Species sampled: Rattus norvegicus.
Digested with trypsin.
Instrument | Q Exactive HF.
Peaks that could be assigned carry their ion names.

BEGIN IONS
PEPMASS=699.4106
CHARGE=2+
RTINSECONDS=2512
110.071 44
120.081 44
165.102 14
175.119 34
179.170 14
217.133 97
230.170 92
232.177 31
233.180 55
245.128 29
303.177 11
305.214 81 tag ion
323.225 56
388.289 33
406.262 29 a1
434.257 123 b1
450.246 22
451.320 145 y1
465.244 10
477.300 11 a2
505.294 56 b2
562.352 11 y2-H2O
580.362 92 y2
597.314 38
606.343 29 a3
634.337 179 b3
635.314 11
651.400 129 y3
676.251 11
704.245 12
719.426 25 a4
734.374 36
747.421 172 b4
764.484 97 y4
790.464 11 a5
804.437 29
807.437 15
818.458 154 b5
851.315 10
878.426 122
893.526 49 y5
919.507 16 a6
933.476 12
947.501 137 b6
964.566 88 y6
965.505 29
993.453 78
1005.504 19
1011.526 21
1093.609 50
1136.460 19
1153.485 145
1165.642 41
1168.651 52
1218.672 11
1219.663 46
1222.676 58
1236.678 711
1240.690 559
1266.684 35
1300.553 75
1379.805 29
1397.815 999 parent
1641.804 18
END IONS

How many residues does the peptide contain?
7 amino acid residues.

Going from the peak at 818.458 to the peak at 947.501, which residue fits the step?
The gap equals 129.043 and corresponds to glutamate (E), which has a residue mass of 129.043.

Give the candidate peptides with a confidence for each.
(+304.21)-EAELAEK(+304.21) - very strong

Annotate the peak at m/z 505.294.
m/z 505.294 is b2: the first 2 residues (EA), charge 1+.